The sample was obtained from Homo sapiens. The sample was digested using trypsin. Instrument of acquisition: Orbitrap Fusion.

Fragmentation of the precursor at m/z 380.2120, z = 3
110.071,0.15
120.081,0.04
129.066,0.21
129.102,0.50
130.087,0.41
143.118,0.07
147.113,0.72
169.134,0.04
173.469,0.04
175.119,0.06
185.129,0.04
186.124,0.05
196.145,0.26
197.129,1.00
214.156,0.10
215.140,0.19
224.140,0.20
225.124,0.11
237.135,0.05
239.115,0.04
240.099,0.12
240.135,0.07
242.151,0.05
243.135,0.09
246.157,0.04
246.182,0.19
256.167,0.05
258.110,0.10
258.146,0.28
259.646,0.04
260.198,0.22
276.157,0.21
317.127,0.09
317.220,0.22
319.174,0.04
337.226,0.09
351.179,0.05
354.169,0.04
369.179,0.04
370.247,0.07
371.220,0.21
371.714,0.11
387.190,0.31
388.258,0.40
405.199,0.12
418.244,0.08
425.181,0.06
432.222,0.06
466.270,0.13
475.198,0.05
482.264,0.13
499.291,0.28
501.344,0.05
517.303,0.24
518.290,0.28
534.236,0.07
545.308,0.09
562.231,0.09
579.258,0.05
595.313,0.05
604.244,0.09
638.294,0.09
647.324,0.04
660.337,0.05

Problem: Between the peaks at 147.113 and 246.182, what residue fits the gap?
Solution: The gap amounts to 99.069; the matching residue is valine (V) at residue mass 99.068.

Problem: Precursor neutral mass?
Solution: It comes to 1137.614 Da, via (m/z − 1.00728) × 3.

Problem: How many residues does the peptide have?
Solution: A total of 11 residues.

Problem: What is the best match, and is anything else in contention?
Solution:
1) NVHTGELAAVK	0.99

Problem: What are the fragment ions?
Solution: 147.113: y1+ | 246.182: y2+ | 317.220: y3+ | 388.258: y4+ | 501.344: y5+ | 351.179: b3+ | 638.294: b6+ | 129.102: y1-H2O+ | 130.087: y1-NH3+ | 370.247: y4-H2O+ | 186.124: a2+ | 242.151: int AAV | 256.167: int LAA | 425.181: int HTGE | 110.071: imm(H)

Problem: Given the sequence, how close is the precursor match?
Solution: Theoretical m/z = 380.2120, thus error = 0.0 ppm.

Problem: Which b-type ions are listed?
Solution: b3 and b6.

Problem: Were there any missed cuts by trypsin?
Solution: None were missed.

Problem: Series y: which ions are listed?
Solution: y1, y2, y3, y4 and y5.